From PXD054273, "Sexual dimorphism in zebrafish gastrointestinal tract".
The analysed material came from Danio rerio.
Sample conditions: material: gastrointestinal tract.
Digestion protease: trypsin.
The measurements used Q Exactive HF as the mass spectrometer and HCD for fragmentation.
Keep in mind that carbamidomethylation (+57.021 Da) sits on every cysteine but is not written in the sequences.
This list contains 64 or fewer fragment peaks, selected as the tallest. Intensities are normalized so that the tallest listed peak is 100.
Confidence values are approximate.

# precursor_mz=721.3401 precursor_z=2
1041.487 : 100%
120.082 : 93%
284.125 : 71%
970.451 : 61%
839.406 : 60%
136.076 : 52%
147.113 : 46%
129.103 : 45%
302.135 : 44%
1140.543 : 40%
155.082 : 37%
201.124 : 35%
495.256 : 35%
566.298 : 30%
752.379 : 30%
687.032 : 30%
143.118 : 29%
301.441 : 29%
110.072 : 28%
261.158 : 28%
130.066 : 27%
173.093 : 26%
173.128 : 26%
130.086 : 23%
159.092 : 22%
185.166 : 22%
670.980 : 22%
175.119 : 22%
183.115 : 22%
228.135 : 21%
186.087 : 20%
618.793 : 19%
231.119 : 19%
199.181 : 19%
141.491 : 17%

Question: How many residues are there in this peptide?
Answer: Residues: 13.

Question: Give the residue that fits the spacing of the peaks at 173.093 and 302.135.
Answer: The residue mass of glutamate (E) is 129.043, which matches the gap of 129.042.

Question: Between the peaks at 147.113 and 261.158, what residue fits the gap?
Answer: Delta = 114.045; match: asparagine (N) (residue mass 114.043).

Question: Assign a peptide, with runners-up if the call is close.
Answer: ATEVAMSWASFNK
Posterior probability: 99%
Not ruled out: none in contention

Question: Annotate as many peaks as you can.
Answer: {"120.082": "imm(F)", "129.103": "y1-H2O", "130.086": "y1-NH3", "147.113": "y1", "155.082": "b2-H2O", "159.092": "imm(W)", "173.093": "b2", "261.158": "y2", "284.125": "b3-H2O", "302.135": "b3", "495.256": "y4", "566.298": "y5", "752.379": "y6", "839.406": "y7", "970.451": "y8", "1041.487": "y9", "1140.543": "y10"}

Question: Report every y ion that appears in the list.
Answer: y1, y2, y4, y5, y6, y7, y8, y9 and y10.

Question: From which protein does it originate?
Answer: Macrophage-capping protein (scinlb, A5PMZ3), residues 144 to 156.

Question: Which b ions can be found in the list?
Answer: b2 and b3.